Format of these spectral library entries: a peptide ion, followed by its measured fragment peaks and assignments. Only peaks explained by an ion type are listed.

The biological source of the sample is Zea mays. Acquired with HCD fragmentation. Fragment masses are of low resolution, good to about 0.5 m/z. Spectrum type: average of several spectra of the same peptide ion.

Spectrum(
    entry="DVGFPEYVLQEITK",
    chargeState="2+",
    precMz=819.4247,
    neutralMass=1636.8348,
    ions={
    215.15: (62, "b2+"),
    490.36: (14, "y4+"),
    618.46: (16, "y5+"),
    731.52: (30, "y6+"),
    732.53: (9, "y6+ isotope"),
    830.60: (18, "y7+"),
    993.66: (32, "y8+"),
    994.64: (15, "y8+ isotope"),
    1104.72: (3, "y9-H2O+"),
    1122.66: (13, "y9+"),
    1123.69: (7, "y9+ isotope"),
    1219.73: (100, "y10+"),
    1220.73: (54, "y10+ isotope"),
    1423.83: (6, "y12+"),
    1424.84: (3, "y12+ isotope")
}
)
Confidence in the match: 99%

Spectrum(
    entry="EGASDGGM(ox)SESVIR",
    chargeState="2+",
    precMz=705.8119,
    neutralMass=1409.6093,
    ions={
    169.18: (21, "b2-H2O+"),
    175.13: (59, "y1+"),
    187.06: (28, "b2+"),
    288.27: (43, "y2+"),
    327.24: (25, "b4-H2O+"),
    387.33: (26, "y3+"),
    442.37: (14, "b5-H2O+"),
    474.42: (53, "y4+"),
    556.31: (19, "b7-H2O+"),
    603.45: (56, "y5+"),
    672.40: (19, "y6-H2O+"),
    690.44: (100, "y6+"),
    691.50: (21, "y6+ isotope"),
    837.45: (33, "y7+"),
    894.56: (39, "y8+"),
    951.55: (94, "y9+"),
    952.48: (21, "y9+ isotope"),
    1066.56: (46, "y10+"),
    1067.61: (19, "y10+ isotope"),
    1153.55: (33, "y11+"),
    1154.55: (17, "y11+ isotope")
}
)
Confidence in the match: 99%

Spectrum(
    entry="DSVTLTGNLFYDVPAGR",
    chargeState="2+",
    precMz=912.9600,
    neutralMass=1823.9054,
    ions={
    175.14: (14, "a2+ or y1+"),
    284.19: (18, "b3-H2O+"),
    383.30: (13, "y4-NH3+"),
    385.24: (31, "b4-H2O+"),
    400.30: (100, "y4+"),
    401.29: (18, "y4+ isotope"),
    403.28: (15, "b4+"),
    482.30: (5, "y5-NH3+"),
    498.39: (11, "b5-H2O+"),
    499.41: (77, "y5+"),
    500.38: (18, "y5+ isotope"),
    516.36: (5, "b5+"),
    600.43: (5, "b6-NH3+"),
    614.43: (20, "y6+"),
    615.48: (6, "y6+ isotope"),
    777.51: (32, "y7+"),
    778.49: (11, "y7+ isotope"),
    901.55: (9, "b9+"),
    924.55: (48, "y8+"),
    925.57: (20, "y8+ isotope"),
    1037.65: (18, "y9+"),
    1038.63: (8, "y9+ isotope"),
    1151.66: (15, "y10+"),
    1152.67: (9, "y10+ isotope"),
    1208.68: (56, "y11+"),
    1209.68: (30, "y11+ isotope"),
    1292.73: (6, "y12-NH3+"),
    1309.73: (66, "y12+"),
    1310.73: (36, "y12+ isotope"),
    1422.82: (16, "y13+"),
    1423.81: (10, "y13+ isotope"),
    1523.83: (11, "y14+"),
    1524.88: (6, "y14+ isotope")
}
)
Confidence in the match: 99%

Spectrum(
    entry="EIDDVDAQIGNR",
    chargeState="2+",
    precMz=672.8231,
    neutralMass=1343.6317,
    ions={
    175.14: (12, "y1+"),
    215.15: (68, "a2+"),
    225.20: (22, "b2-H2O+"),
    243.14: (11, "b2+"),
    330.19: (8, "a3+"),
    340.18: (15, "b3-H2O+"),
    346.23: (37, "y3+"),
    387.20: (10, "y7++"),
    455.27: (31, "b4-H2O+"),
    456.30: (7, "b4-H2O+ isotope"),
    459.32: (28, "y4+"),
    570.40: (11, "y5-NH3+"),
    587.44: (19, "y5+"),
    658.46: (54, "y6+"),
    659.50: (13, "y6+ isotope"),
    755.53: (7, "y7-H2O+"),
    756.52: (10, "y7-NH3+"),
    773.50: (100, "y7+"),
    774.49: (25, "y7+ isotope"),
    854.58: (8, "y8-H2O+"),
    872.53: (28, "y8+"),
    873.50: (8, "y8+ isotope"),
    987.56: (23, "y9+"),
    988.52: (8, "y9+ isotope"),
    1102.57: (60, "y10+"),
    1103.59: (20, "y10+ isotope")
}
)
Confidence in the match: 99%

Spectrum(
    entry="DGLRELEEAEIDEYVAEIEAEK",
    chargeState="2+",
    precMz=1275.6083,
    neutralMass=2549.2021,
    ions={
    258.21: (24, "a3+ or y2-H2O+"),
    347.22: (46, "y3+"),
    476.32: (37, "y4+"),
    477.26: (12, "y4+ isotope"),
    589.40: (38, "y5+"),
    684.43: (13, "b6+"),
    718.41: (27, "y6+"),
    789.51: (45, "y7+"),
    790.49: (17, "y7+ isotope"),
    813.52: (21, "b7+"),
    888.59: (16, "y8+"),
    942.56: (25, "b8+"),
    1013.57: (22, "b9+"),
    1014.63: (12, "b9+ isotope"),
    1051.62: (14, "y9+"),
    1142.61: (50, "b10+"),
    1143.62: (25, "b10+ isotope"),
    1180.64: (20, "y10+"),
    1181.68: (12, "y10+ isotope"),
    1218.49: (100, "y21++"),
    1255.72: (37, "b11+"),
    1256.72: (23, "b11+ isotope"),
    1295.67: (14, "y11+"),
    1370.74: (48, "b12+"),
    1371.72: (32, "b12+ isotope"),
    1499.77: (34, "b13+"),
    1500.80: (26, "b13+ isotope"),
    1662.82: (23, "b14+"),
    1663.83: (16, "b14+ isotope"),
    1761.85: (22, "b15+"),
    1762.91: (21, "b15+ isotope"),
    1832.83: (11, "b16+"),
    1961.85: (18, "b17+"),
    1962.80: (19, "b17+ isotope")
}
)
Confidence in the match: 99%